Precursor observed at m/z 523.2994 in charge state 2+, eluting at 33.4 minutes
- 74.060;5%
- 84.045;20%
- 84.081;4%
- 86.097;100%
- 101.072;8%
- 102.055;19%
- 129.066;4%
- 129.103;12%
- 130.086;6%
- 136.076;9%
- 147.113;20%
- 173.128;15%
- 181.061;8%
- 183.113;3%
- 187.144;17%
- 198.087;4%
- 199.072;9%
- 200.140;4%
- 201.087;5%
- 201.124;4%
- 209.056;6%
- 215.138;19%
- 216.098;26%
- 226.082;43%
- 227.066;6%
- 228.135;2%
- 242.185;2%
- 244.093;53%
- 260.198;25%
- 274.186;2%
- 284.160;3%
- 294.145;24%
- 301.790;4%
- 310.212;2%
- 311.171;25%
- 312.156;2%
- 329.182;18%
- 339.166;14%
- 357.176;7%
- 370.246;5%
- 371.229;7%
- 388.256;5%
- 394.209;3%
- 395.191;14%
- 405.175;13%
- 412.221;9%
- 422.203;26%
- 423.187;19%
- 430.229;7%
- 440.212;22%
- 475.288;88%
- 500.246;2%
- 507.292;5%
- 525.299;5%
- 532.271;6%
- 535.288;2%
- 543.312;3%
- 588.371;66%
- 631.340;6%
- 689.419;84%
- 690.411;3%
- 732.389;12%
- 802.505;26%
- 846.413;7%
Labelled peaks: y1 +K at 147.113 | y2 +I at 260.198 | y3 +Q at 388.256 | y4 +S at 475.288 | y5 +I at 588.371 | y6 +T at 689.419 | y7 +L at 802.505 | b2 +EN at 244.093 | b3 +L at 357.176 | y1-H2O at 129.103 | y1-NH3 at 130.086 | y2-H2O at 242.185 | y3-H2O at 370.246 | y3-NH3 at 371.229 | b2-H2O at 226.082 | b2-NH3 at 227.066 | b3-H2O at 339.166 | b4-H2O at 440.212 | a1 at 102.055 | a2 at 216.098 | a3 at 329.182 | internal IS-CO at 173.128 | internal IS-H2O at 183.113 | internal LT-CO at 187.144 | internal NL-CO at 200.140 | internal IS at 201.124 | internal LT at 215.138 | internal NL at 228.135 | internal TISQ at 430.229 | imm. T at 74.060 | imm. E-H2O at 84.045 | imm. K-NH3 at 84.081 | imm. L/I at 86.097 | imm. Q at 101.072
Proposed sequence: ENLTISQIK
Confidence: 0.99
Elemental formula: C45H80N12O16
Precursor error: +2.6 ppm
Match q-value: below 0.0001
Source protein: Coatomer subunit delta (SMACR_01924, A0A8S8ZHH7)
Location: 123-131
Measured neutral mass: 1044.584 Da
Stretches of unproven order: E1-N2

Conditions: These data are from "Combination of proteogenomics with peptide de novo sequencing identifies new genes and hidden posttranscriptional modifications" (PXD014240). Source organism: Sordaria macrospora. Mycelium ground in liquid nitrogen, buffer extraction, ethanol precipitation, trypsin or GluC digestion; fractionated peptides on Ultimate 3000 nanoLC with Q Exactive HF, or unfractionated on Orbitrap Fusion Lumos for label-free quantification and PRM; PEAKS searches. The sample: strain: R19027 (wild type); genotype: wild type; genome: PRJNA391581; material: mycelium; time: 7 days; medium: BMM liquid medium; method: trypsin digestion, pH 8. The peptides result from digestion with trypsin.